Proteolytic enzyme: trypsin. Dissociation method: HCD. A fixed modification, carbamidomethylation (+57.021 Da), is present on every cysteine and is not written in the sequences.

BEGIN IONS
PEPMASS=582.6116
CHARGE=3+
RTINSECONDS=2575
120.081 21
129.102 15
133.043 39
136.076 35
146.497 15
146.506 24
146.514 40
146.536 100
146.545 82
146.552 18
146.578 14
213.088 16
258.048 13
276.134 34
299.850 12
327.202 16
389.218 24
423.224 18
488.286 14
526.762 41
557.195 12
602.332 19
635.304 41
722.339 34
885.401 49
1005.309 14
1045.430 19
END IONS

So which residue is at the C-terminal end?
Lysine, written K.

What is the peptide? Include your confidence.
FQLVNVCYSPDFEK (0.99)

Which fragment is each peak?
[(885.40, "y7"), (635.30, "y5"), (133.04, "immonium C(cam)"), (136.08, "immonium Y"), (722.34, "y6"), (276.13, "b2"), (389.22, "b3"), (120.08, "immonium F"), (1045.43, "y8"), (602.33, "b5"), (423.22, "y3"), (327.20, "internal LVN"), (129.10, "y1-H2O"), (488.29, "b4")]

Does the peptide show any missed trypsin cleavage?
Count: 0.

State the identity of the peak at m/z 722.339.
The signal at m/z 722.339 corresponds to y6, namely the last 6 residues (SPDFEK), charge 1+.

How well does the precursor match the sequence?
The error is 0.0 ppm, given a calculated m/z of 582.6116.